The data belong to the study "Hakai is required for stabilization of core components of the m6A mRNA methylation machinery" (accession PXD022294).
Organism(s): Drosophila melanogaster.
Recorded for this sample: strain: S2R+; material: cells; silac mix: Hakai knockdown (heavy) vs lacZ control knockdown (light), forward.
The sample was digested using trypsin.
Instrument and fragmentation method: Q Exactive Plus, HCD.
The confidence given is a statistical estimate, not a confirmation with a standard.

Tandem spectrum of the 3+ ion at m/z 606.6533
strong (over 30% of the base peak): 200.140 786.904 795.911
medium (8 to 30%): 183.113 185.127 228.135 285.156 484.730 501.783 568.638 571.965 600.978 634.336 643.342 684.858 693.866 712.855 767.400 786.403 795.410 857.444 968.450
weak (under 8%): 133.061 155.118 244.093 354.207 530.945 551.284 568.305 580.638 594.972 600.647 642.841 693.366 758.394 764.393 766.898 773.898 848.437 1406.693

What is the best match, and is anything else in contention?
NLGFTPADR(+10.01)EENIR(+10.01)R(+10.01) [99%]

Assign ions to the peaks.
- y13(2+), 795.911
- a2, 200.140
- y13-18(2+), 786.904
- y10(2+), 643.342
- b2, 228.135
- p-17(3+), 600.978
- y1, 185.127
- y11(2+), 693.866
- y14(3+), 568.638
- y12(2+), 767.400
- y7(2+), 501.783
- b3, 285.156
- y10-18(2+), 634.336
- y11-18(2+), 684.858
- p-18(3+), 600.647
- y12-18(2+), 758.394
- EN internal, 244.093
- y13(3+), 530.945
- y5(2+), 354.207